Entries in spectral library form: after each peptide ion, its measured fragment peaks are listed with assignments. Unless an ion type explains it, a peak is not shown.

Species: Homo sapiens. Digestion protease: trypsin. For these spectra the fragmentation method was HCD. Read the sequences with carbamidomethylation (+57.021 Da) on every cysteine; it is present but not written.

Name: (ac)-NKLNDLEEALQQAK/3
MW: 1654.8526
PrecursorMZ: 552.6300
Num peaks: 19
101.0712 106 immonium Q
102.0551 999 immonium E
129.1024 432 y(1)-18
147.1125 158 y(1)
157.1334 126 internal AL-28
185.1272 161 internal AL
201.1218 104 y(2)-17
285.1559 380 b(2)
329.1855 110 y(3)-17
346.2098 153 y(3)
398.2394 243 b(3)
457.2404 143 y(4)-17
474.2672 190 y(4)
587.3538 429 y(5)
627.3082 891 b(5)
658.3842 611 y(6)
740.3884 237 b(6)
787.4293 515 y(7)
916.4727 140 y(8)
Confidence: fairly high, 90%

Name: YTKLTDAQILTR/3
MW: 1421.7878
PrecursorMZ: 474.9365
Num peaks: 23
136.0755 515 immonium Y
158.0922 39 y(1)-17
175.1186 255 y(1)
217.0818 35 internal TD
230.1492 41 internal TK
237.1231 117 a(2)
259.1392 121 y(2)-17
265.1172 35 b(2)
276.1657 327 y(2)
306.6949 119 y(5)-18(2+)
389.2503 999 y(3)
458.2582 46 internal KLTD
502.3343 871 y(4)
506.3008 72 b(4)
613.3655 292 y(5)-17
630.4002 193 y(5)
701.4359 46 y(6)
704.3632 40 b(6)-18
722.3688 99 b(6)
793.4073 97 b(7)
900.4744 42 y(8)-17
921.4604 126 b(8)
1030.5966 45 y(9)
Confidence: high, 99%